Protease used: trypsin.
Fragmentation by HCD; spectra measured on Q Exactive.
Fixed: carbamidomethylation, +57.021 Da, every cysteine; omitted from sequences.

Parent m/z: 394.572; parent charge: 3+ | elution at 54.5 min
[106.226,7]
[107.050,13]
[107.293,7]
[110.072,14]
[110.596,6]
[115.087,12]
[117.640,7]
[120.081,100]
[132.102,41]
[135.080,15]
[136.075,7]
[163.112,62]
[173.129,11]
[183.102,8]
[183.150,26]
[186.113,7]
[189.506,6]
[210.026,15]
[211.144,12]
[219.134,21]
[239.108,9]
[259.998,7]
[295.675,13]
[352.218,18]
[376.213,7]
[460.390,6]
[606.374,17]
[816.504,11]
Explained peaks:
132.102	y1 +L
219.134	y2 +S
606.374	b5
352.218	b6^2+ +P
816.504	b7 +L
183.150	LP-CO internal
211.144	LP internal
110.072	imm H
120.081	imm F
Assignment: KNHLLPLFSL
Est. probability: 0.99
Modified residues: none | Molecular formula: C57H92N14O13 | Calculated monoisotopic mass: 1180.6968 Da | Matched intensity: 54% | Bonds covered: 5 of 9 | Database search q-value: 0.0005 | Measured neutral mass: 1180.694 Da | Order not shown by the fragments: K1-L5